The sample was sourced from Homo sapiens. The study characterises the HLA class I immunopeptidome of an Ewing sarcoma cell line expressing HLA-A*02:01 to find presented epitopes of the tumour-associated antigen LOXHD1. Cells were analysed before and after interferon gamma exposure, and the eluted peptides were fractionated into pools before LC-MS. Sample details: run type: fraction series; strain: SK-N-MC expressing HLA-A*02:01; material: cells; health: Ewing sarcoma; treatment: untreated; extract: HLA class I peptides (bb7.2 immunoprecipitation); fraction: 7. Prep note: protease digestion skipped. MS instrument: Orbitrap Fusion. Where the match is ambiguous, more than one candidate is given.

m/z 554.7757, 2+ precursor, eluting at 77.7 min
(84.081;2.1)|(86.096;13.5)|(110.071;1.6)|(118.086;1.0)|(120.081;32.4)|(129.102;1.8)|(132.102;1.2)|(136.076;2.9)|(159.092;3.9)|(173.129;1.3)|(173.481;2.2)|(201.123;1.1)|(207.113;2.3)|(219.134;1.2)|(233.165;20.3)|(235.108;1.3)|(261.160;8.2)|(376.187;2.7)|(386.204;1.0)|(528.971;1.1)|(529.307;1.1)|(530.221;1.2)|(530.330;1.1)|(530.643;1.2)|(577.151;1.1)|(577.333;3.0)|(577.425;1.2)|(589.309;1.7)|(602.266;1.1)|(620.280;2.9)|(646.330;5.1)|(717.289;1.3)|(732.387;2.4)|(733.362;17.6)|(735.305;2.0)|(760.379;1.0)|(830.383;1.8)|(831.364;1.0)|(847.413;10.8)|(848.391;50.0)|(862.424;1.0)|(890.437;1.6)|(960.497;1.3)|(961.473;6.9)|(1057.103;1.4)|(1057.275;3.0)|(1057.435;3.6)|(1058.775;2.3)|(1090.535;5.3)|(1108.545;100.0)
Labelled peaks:
mz,ion
132.102,y1 +L
589.309,y4 +WRD
646.330,y5 +G
733.362,y6 +S
848.391,y7 +D
961.473,y8 +L
261.160,b2 +FL
376.187,b3 +D
862.424,b7
386.204,y3-NH3
830.383,y7-H2O
831.364,y7-NH3
233.165,a2
1108.545,parent
86.096,imm L/I
120.081,imm F
159.092,imm W
Candidate peptides: {"FLDSGWRDL": "secure, 99%"}
Mods: none; Monoisotopic mass: 1107.5349 Da; Precursor mass error: +1.7 ppm; Backbone bonds with an ion: 7 of 8; Observed mass: 1107.537 Da; Order not shown by the fragments: W6-R7